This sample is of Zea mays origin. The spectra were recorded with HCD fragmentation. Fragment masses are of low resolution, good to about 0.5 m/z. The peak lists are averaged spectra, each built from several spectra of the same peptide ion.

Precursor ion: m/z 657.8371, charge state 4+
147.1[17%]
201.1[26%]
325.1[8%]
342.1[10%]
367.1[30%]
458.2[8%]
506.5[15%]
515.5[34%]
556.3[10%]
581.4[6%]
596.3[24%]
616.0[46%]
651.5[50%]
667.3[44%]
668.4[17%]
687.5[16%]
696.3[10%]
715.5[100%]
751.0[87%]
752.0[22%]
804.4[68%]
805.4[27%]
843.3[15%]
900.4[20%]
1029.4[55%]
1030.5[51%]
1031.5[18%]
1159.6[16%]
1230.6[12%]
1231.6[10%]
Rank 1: SVENVDKQEVAGAAAELLHAASAYGK
Certainty: secure
Competing matches: n/a
Modified residues: none
Molecular formula: C113H182N32O40
Calculated monoisotopic mass: 2627.3191 Da
Matched intensity: 75%
Bonds covered: 12 of 25
Residues the ladder does not order: S1-Q8, G12-A13, E16-L18, A21-A23, Y24-G25
Peak labels: y1 = 147.1; y3 = 367.1; y6 = 596.3; y7 = 667.3; y8 = 804.4; y11 = 1159.6; y12 = 1230.6; y12^2+ = 616.0; y13^2+ = 651.5; y15^2+ = 715.5; y16^2+ = 751.0; b8 = 900.4; b9 = 1029.4; b9^2+ = 515.5; y7 isotope = 668.4; y8 isotope = 805.4; y12 isotope = 1231.6